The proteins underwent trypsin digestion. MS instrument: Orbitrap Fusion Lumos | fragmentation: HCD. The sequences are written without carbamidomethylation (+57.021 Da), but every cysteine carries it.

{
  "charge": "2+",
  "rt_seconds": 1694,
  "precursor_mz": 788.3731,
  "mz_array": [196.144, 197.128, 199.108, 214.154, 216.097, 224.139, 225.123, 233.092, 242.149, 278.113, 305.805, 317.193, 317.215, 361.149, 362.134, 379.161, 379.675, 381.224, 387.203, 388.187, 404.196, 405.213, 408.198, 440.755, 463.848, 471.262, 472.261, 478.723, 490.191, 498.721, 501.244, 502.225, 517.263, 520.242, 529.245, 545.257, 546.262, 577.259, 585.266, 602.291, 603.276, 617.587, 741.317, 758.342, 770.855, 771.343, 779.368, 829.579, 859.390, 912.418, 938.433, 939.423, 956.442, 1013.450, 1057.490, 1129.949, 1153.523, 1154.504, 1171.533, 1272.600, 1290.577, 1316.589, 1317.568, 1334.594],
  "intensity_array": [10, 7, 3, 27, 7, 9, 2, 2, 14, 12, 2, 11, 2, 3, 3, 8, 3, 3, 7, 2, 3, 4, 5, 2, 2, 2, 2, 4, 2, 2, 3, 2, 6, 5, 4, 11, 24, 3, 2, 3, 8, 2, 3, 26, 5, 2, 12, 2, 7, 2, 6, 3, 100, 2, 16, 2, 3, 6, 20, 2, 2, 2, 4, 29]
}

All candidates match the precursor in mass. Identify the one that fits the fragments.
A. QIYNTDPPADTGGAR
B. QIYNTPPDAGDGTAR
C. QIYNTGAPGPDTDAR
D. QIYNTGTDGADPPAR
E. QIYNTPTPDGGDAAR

Which one? E, QIYNTPTPDGGDAAR.

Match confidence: almost certain, 99%
Fragment matches:
mz,ion
317.193,y3+ +AAR
546.262,y6+ +GGD
758.342,y8+ +PD
379.675,y8++
859.390,y9+ +T
956.442,y10+ +P
478.723,y10++
1057.490,y11+ +T
529.245,y11++
1171.533,y12+ +N
1334.594,y13+ +Y
242.149,b2+ +QI
405.213,b3+ +Y
741.317,y8-NH3+
938.433,y10-H2O+
939.423,y10-NH3+
520.242,y11-H2O++
1153.523,y12-H2O+
1154.504,y12-NH3+
577.259,y12-H2O++
1316.589,y13-H2O+
1317.568,y13-NH3+
224.139,b2-H2O+
225.123,b2-NH3+
387.203,b3-H2O+
388.187,b3-NH3+
501.244,b4-H2O+
502.225,b4-NH3+
602.291,b5-H2O+
603.276,b5-NH3+
1013.450,b9-NH3+
214.154,a2+
779.368,precursor-H2O++
199.108,int(TP)
216.097,int(NT)
278.113,int(YN)
361.149,int(YNT-H2O)
379.161,int(YNT)